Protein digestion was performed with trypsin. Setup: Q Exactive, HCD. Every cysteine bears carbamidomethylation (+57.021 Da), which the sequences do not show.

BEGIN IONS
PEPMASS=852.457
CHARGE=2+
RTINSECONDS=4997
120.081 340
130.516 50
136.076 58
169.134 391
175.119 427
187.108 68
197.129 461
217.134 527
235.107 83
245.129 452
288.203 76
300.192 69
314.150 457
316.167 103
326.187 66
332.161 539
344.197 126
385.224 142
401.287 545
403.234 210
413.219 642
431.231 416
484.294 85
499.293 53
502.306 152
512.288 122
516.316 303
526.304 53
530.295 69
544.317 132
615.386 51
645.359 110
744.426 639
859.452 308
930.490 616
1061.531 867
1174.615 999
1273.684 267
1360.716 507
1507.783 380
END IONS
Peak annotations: 175.119 -> y1, 288.203 -> y2, 401.287 -> y3, 516.316 -> y4, 645.359 -> y5, 744.426 -> y6, 859.452 -> y7, 930.490 -> y8, 1061.531 -> y9, 1174.615 -> y10, 1273.684 -> y11, 1360.716 -> y12, 1507.783 -> y13, 197.129 -> b2, 344.197 -> b3, 431.231 -> b4, 530.295 -> b5, 499.293 -> y4-NH3, 326.187 -> b3-H2O, 413.219 -> b4-H2O, 512.288 -> b5-H2O, 169.134 -> a2, 403.234 -> a4, 502.306 -> a5, 187.108 -> internal SV, 217.134 -> internal PF-CO, 235.107 -> internal FS, 245.129 -> internal PF, 300.192 -> internal SVL, 314.150 -> internal PFS-H2O, 316.167 -> internal LMA, 332.161 -> internal PFS, 544.317 -> internal PFSVL, 120.081 -> Imm-F
Possible identities:
1. VPFSVLMADVEDLIR (prob. 99%)
Elemental formula: C77H126N18O23S
Intensity explained: 96%
Backbone bonds with an ion: 13 of 14
Measured neutral mass: 1702.899 Da
Order taken from the database: V1-P2